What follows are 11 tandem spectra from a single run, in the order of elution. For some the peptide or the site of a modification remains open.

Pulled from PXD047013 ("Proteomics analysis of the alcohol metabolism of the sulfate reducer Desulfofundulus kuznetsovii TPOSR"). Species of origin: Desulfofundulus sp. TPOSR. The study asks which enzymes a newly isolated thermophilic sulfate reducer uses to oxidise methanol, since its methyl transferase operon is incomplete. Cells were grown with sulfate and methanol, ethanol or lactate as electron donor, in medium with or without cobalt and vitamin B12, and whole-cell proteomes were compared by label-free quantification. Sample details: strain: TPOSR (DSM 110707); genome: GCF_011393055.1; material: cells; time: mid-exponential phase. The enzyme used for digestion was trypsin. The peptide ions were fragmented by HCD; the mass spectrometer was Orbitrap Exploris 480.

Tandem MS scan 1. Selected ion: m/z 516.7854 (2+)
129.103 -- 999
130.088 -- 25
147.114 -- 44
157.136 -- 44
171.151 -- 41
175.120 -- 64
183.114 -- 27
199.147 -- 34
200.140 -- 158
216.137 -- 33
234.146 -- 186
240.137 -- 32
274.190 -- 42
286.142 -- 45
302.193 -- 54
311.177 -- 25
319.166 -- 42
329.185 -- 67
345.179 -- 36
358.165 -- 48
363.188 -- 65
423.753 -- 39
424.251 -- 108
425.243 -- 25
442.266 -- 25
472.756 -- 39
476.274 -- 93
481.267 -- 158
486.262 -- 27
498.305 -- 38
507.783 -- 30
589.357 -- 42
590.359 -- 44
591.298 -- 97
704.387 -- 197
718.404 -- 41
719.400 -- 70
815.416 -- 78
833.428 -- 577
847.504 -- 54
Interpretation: AKELDIESK
Assignment confidence: 0.99
Mods: none
From protein: Translation initiation factor IF-2 (infB, A0A1M6B4N7)
Fragment annotation: 129.103 = y(1)-H2O | 130.088 = y(1)-NH3 | 147.114 = y(1) | 183.114 = b(2)-NH3 | 200.140 = b(2) | 216.137 = y(2)-H2O | 234.146 = y(2) | 311.177 = b(3)-H2O | 329.185 = b(3) | 345.179 = y(3)-H2O | 358.165 = int. ELD | 363.188 = y(3) | 424.251 = b(4)-H2O | 425.243 = b(4)-NH3 | 442.266 = b(4) | 472.756 = y(8)-NH3++ | 476.274 = y(4) | 481.267 = y(8)++ | 486.262 = int. KELD | 507.783 = parent-H2O++ | 591.298 = y(5) | 704.387 = y(6) | 815.416 = y(7)-H2O | 833.428 = y(7)

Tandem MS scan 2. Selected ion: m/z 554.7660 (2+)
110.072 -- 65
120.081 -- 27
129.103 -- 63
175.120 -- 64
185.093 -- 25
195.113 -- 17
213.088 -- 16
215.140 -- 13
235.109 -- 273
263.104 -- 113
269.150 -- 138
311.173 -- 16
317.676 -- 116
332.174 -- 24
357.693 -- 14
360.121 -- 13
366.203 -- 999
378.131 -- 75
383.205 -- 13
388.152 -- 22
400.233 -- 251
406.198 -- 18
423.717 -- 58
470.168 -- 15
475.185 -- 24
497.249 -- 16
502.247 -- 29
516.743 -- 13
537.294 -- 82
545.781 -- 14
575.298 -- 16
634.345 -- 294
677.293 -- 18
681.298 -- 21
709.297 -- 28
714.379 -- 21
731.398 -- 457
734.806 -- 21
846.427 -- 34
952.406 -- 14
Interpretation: DFDPPHPQR
Assignment confidence: 0.99
Mods: none
From protein: PAS domain S-box-containing protein (SAMN02745219_02959, A0A1M6KRZ1)
Fragment annotation: 110.072 = immonium H | 120.081 = immonium F | 175.120 = y(1) | 185.093 = int. DP-CO | 195.113 = int. PP | 213.088 = int. DP | 235.109 = a(2) | 263.104 = b(2) | 269.150 = y(4)++ | 317.676 = y(5)++ | 332.174 = int. PPH | 357.693 = y(6)-NH3++ | 360.121 = b(3)-H2O | 366.203 = y(6)++ | 378.131 = b(3) | 383.205 = y(3)-NH3 | 400.233 = y(3) | 423.717 = y(7)++ | 475.185 = b(4) | 497.249 = y(8)++ | 537.294 = y(4) | 634.345 = y(5) | 681.298 = a(6) | 709.297 = b(6) | 731.398 = y(6) | 846.427 = y(7)

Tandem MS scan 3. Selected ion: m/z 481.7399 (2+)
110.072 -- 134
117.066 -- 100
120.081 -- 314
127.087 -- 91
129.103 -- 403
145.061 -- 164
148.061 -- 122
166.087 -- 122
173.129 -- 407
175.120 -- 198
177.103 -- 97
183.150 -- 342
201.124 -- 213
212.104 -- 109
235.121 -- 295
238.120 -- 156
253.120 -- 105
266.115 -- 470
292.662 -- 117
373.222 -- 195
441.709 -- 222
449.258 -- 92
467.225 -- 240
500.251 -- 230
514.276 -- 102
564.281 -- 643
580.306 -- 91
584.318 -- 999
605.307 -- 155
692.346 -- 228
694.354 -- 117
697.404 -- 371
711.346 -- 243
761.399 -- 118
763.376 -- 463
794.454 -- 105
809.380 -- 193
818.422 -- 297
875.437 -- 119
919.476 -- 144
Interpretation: SGGGVRPGFE
Assignment confidence: 0.95
Mods: none
Fragment annotation: 117.066 = a(2) | 120.081 = immonium F | 145.061 = b(2) | 148.061 = y(1) | 514.276 = b(6) | 605.307 = y(5) | 761.399 = y(7) | 818.422 = y(8) | 875.437 = y(9)

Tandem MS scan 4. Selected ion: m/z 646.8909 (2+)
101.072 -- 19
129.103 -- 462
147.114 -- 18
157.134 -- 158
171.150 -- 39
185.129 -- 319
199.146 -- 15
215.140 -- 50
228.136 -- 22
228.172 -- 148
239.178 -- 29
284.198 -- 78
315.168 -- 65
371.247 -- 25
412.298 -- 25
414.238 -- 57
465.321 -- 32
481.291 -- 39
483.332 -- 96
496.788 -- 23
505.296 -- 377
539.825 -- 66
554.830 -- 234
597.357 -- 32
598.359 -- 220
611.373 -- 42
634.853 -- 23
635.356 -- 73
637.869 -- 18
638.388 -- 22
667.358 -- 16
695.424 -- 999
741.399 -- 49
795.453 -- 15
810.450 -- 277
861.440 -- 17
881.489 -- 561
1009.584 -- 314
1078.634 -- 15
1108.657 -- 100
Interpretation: ALVKADPNLRPV
Assignment confidence: 0.99
Mods: none
From protein: Small ribosomal subunit protein uS9 (rpsI, A0A1M6GB14)
Fragment annotation: 157.134 = a(2) | 185.129 = b(2) | 215.140 = y(2) | 228.136 = int. NL | 228.172 = int. VK | 284.198 = b(3) | 315.168 = int. KAD | 412.298 = b(4) | 414.238 = int. VKAD | 465.321 = b(5)-H2O | 481.291 = int. PNLR | 483.332 = b(5) | 505.296 = y(9)++ | 539.825 = b(10)++ | 554.830 = y(10)++ | 598.359 = b(6) | 611.373 = y(11)++ | 695.424 = y(6) | 810.450 = y(7) | 881.489 = y(8) | 1009.584 = y(9) | 1078.634 = b(10) | 1108.657 = y(10)

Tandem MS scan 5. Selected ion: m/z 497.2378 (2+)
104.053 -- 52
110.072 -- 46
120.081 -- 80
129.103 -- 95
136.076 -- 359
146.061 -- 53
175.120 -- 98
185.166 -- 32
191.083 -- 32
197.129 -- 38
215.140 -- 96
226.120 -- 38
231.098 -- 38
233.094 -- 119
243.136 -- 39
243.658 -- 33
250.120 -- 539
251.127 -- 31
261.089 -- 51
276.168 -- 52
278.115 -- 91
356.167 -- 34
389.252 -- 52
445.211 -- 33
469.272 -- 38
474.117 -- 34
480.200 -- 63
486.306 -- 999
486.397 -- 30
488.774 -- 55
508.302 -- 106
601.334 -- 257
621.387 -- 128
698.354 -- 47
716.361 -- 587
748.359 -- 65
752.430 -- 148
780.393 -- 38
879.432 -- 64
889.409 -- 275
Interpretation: NYDDPLTR
Assignment confidence: 0.95
Mods: none
Fragment annotation: 136.076 = immonium Y | 175.120 = y(1) | 197.129 = int. LT-H2O | 215.140 = int. LT | 243.658 = y(4)++ | 250.120 = a(2) | 261.089 = b(2)-NH3 | 276.168 = y(2) | 278.115 = b(2) | 389.252 = y(3) | 486.306 = y(4) | 601.334 = y(5) | 698.354 = y(6)-H2O | 716.361 = y(6) | 879.432 = y(7)

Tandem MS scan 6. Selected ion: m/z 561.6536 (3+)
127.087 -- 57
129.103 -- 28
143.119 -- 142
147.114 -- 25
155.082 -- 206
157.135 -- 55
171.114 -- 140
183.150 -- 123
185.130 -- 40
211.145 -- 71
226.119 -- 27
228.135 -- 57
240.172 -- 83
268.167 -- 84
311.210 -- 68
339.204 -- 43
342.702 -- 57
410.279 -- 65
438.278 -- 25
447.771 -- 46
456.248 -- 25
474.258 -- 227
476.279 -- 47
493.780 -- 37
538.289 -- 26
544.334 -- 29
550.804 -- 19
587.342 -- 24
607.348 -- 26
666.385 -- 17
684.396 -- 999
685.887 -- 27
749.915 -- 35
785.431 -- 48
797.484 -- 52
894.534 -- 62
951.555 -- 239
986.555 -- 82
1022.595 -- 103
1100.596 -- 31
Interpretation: IAEGVLNPGDKLISEK
Assignment confidence: 0.90
Mods: none
Fragment annotation: 129.103 = y(1)-H2O | 147.114 = y(1) | 157.135 = a(2) | 185.130 = b(2) | 476.279 = y(4) | 493.780 = y(9)++ | 550.804 = y(10)++ | 607.348 = y(11)++ | 749.915 = y(14)++ | 785.431 = y(15)++ | 986.555 = y(9) | 1100.596 = y(10)

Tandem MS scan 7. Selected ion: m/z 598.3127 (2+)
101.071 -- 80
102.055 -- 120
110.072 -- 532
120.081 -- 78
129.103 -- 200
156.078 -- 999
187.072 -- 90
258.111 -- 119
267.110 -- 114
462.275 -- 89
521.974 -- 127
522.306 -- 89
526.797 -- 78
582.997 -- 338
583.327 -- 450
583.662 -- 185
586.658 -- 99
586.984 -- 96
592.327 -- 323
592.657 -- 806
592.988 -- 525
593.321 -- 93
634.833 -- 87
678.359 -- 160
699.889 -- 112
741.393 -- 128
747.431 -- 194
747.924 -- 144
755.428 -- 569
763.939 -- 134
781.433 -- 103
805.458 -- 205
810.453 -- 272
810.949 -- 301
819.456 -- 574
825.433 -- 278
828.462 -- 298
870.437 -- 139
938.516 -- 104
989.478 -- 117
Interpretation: EGALFFRGEVA
Assignment confidence: 0.75
Other candidates: anything else (0.25)
Fragment annotation: 102.055 = a(1) | 120.081 = immonium F | 187.072 = b(2) | 258.111 = b(3) | 678.359 = y(6) | 825.433 = y(7) | 938.516 = y(8)

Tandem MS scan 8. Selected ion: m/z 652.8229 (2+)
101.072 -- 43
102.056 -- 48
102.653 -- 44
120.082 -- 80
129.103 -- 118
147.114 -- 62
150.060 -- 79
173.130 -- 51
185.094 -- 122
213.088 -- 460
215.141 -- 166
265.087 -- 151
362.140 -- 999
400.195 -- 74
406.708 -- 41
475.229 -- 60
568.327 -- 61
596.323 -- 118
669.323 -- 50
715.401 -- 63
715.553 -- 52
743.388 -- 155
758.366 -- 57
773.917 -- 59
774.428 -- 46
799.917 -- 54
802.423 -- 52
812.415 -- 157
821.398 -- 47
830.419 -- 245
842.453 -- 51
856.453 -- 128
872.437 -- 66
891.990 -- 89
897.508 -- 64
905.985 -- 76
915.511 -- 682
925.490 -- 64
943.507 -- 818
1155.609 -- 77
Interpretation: ERNPVFSLPDM
Assignment confidence: 0.99
Mods: none
From protein: sulfate adenylyltransferase (SAMN02745219_03055, A0A1M6L4S9)
Fragment annotation: 102.056 = a(1) | 120.082 = immonium F | 150.060 = y(1) | 185.094 = int. PD-CO | 213.088 = int. PD | 265.087 = y(2) | 362.140 = y(3) | 400.195 = b(3) | 406.708 = b(7)-H2O++ | 475.229 = y(4) | 568.327 = a(5) | 596.323 = b(5) | 743.388 = b(6) | 802.423 = a(7) | 812.415 = b(7)-H2O | 830.419 = b(7) | 915.511 = a(8) | 925.490 = b(8)-H2O | 943.507 = b(8)

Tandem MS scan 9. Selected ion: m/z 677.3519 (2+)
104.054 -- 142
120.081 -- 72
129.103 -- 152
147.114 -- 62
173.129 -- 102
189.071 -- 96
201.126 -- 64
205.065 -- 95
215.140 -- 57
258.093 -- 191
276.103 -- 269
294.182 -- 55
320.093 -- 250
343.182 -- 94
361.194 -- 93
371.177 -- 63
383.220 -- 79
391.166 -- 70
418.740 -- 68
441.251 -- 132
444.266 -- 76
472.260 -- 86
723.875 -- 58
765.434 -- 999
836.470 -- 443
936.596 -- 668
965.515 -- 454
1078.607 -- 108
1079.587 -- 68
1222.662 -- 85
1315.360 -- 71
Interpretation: MGSIEAPGGLFFK
Assignment confidence: 0.99
Mods: none
From protein: Thiosulfate reductase / polysulfide reductase chain A (SAMN02745219_00144, A0A1M6AHT1)
Fragment annotation: 104.054 = immonium M | 120.081 = immonium F | 129.103 = y(1)-H2O | 147.114 = y(1) | 173.129 = int. SI-CO | 189.071 = b(2) | 201.126 = int. SI | 258.093 = b(3)-H2O | 276.103 = b(3) | 294.182 = y(2) | 371.177 = b(4)-H2O | 383.220 = y(7)++ | 418.740 = y(8)++ | 441.251 = y(3) | 472.260 = int. PGGLF | 765.434 = y(7) | 836.470 = y(8) | 965.515 = y(9) | 1078.607 = y(10) | 1222.662 = y(12)

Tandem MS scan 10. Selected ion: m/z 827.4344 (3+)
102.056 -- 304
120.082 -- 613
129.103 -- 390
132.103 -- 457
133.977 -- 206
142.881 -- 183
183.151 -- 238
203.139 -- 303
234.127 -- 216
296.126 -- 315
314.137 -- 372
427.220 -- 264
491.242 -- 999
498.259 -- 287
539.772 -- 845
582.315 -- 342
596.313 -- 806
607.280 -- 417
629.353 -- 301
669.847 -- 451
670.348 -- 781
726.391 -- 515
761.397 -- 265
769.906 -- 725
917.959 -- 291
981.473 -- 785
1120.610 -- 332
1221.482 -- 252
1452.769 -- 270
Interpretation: RSEHGVISDPIFLSPESPISEAL
Assignment confidence: 0.90
Mods: none
Fragment annotation: 102.056 = immonium E | 120.082 = immonium F | 132.103 = y(1) | 203.139 = y(2) | 296.126 = int. SPE-H2O | 314.137 = int. SPE | 427.220 = int. LSPE | 491.242 = b(9)++ | 498.259 = int. PISEA | 539.772 = b(10)++ | 596.313 = b(11)++ | 629.353 = y(6) | 669.847 = b(12)++ | 726.391 = b(13)++ | 769.906 = b(14)++ | 917.959 = b(17)-NH3++ | 981.473 = b(9)

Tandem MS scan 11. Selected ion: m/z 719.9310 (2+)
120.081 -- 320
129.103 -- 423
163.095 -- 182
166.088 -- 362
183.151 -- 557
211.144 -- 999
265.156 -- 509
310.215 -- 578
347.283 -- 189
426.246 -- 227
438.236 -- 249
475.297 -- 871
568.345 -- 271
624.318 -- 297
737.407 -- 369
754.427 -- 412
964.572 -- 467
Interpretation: LANGVLWPIPIVF
Assignment confidence: 0.90
Mods: none
Fragment annotation: 120.081 = immonium F | 166.088 = y(1) | 183.151 = int. PI-CO | 211.144 = int. PI | 265.156 = y(2) | 310.215 = int. PIV | 438.236 = b(5)-NH3 | 475.297 = y(4) | 568.345 = b(6) | 737.407 = b(7)-NH3 | 754.427 = b(7) | 964.572 = b(9)